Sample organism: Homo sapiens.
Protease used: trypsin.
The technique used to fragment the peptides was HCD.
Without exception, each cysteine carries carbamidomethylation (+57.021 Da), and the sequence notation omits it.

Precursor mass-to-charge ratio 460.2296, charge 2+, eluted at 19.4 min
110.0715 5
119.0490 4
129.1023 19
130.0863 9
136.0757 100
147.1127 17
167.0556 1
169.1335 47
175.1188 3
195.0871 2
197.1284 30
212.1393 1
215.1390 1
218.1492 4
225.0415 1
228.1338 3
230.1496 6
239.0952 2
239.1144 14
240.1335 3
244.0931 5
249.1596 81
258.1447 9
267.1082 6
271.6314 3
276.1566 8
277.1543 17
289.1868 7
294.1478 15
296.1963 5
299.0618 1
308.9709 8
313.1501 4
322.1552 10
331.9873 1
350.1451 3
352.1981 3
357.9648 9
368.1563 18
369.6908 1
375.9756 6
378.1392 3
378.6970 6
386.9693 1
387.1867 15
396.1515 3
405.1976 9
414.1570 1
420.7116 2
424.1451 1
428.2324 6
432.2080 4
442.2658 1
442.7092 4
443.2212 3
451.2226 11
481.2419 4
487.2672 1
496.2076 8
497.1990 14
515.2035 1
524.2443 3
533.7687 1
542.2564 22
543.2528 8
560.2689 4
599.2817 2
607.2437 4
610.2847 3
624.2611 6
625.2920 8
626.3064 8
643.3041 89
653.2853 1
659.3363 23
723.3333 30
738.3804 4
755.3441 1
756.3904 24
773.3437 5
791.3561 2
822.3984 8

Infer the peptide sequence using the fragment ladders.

The precursor at m/z 460.2296, charge 2+, has a neutral mass of 918.445 Da.

y series from the C-terminal end, starting value H2O + H+ (19.018):
y1 147.1127: +128.0949 = K
y2 276.1566: +129.0439 = E
y3 405.1976: +129.0410 = E
y4 542.2564: +137.0588 = H
y5 643.3041: +101.0477 = T
y6 756.3904: +113.0863 = L/I
Delta mass, final y ion to intact peptide (MH+): 163.06 = Y

b ladder as read from the N-terminus, with a proton (1.007) as the base:
b2 277.1543: +276.1470 = tentatively L/I + Y, order unknown
b? 773.3437: +496.1894 = an unassigned stretch
(MH+ - H2O) less the final b ion: 128.10 = K

The match is the peptide YLTHEEK. Its calculated mass is 918.445 Da. The ladders do not distinguish L from I.

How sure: 99%
Labelled peaks: 110.0715 is imm. H | 129.1023 is y(1)-H2O | 130.0863 is y(1)-NH3 | 136.0757 is imm. Y | 147.1127 is y(1) | 197.1284 is LT-H2O internal | 215.1390 is LT internal | 239.1144 is TH internal | 249.1596 is a(2) | 258.1447 is y(2)-H2O | 267.1082 is HE internal | 271.6314 is y(4)^2+ | 276.1566 is y(2) | 277.1543 is b(2) | 313.1501 is y(5)-H2O^2+ | 322.1552 is y(5)^2+ | 350.1451 is THE-H2O internal | 352.1981 is LTH internal | 368.1563 is THE internal | 369.6908 is y(6)-H2O^2+ | 378.1392 is HEE-H2O internal | 378.6970 is y(6)^2+ | 387.1867 is y(3)-H2O | 396.1515 is HEE internal | 405.1976 is y(3) | 451.2226 is precursor-H2O^2+ | 481.2419 is LTHE internal | 497.1990 is THEE internal | 524.2443 is y(4)-H2O | 542.2564 is y(4) | 625.2920 is y(5)-H2O | 643.3041 is y(5) | 738.3804 is y(6)-H2O | 756.3904 is y(6) | 773.3437 is b(6)